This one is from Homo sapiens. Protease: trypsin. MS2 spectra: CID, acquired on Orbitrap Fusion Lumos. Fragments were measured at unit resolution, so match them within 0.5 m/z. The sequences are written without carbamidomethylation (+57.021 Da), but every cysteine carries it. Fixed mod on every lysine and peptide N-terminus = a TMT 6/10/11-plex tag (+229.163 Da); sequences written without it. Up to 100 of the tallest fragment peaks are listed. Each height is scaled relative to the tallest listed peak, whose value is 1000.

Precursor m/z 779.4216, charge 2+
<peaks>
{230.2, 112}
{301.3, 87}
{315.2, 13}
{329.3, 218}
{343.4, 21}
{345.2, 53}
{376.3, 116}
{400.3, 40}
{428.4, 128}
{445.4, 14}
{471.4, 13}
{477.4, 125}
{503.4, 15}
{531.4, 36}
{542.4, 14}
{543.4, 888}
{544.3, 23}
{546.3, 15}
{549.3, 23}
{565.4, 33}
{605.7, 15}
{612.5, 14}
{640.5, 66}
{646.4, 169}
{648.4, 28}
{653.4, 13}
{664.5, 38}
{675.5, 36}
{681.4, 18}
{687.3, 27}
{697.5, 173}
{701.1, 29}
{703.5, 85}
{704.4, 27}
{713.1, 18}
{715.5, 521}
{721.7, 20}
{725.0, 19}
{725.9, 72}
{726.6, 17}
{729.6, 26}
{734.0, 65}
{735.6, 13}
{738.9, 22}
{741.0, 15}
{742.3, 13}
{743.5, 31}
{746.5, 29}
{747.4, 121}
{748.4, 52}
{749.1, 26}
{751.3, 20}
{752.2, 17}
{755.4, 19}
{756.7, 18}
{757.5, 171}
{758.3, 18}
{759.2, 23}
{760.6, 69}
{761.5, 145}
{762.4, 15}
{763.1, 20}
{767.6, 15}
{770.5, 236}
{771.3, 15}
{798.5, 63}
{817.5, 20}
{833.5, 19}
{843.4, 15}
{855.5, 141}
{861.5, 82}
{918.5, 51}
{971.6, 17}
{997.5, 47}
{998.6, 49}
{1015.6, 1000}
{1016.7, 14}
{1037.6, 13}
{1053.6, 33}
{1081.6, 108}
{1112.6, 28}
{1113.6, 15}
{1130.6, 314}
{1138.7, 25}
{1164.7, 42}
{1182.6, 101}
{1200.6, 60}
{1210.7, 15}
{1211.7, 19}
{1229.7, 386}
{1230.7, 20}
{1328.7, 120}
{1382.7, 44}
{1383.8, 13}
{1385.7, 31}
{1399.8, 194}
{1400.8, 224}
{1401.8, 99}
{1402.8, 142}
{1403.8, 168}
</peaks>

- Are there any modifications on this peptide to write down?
  Modifications to report: none.

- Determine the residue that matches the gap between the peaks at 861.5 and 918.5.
  The residue matching the gap of 57.0 is glycine (G), residue mass 57.0.

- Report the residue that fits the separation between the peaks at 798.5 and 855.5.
  Taking the difference yields 57.0, in agreement with glycine (G), residue mass 57.0.

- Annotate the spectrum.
  1015.6,y7
543.4,b3
1229.7,y9
1130.6,y8
770.5,precursor-H2O^2
329.3,b1
697.5,y4
855.5,y6
428.4,b2
477.4,y2
376.3,y1
1081.6,b8
1182.6,b9
301.3,a1
703.5,b4
861.5,b6
760.6,b5
640.5,y3
798.5,y5
918.5,b7
998.6,y7-NH3
997.5,y7-H2O
1164.7,b9-H2O
400.3,a2
675.5,a4
1053.6,a8
1112.6,y8-H2O
704.4,b4+i
544.3,b3+i
1230.7,y9+i
1016.7,y7+i

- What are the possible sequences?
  {"VVDCGTGYTK": "firm, 99%"}

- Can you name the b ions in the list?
  b1, b2, b3, b4, b5, b6, b7, b8 and b9.

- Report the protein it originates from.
  Actin-related protein 3 (ACTR3, P61158), residues 9 to 18; number of other genes with the same peptide: 1.

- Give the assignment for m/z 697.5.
  The ion y4 gives the peak at m/z 697.5; it corresponds to the last 4 residues (GYTK), charge 1+.

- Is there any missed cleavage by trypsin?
  No.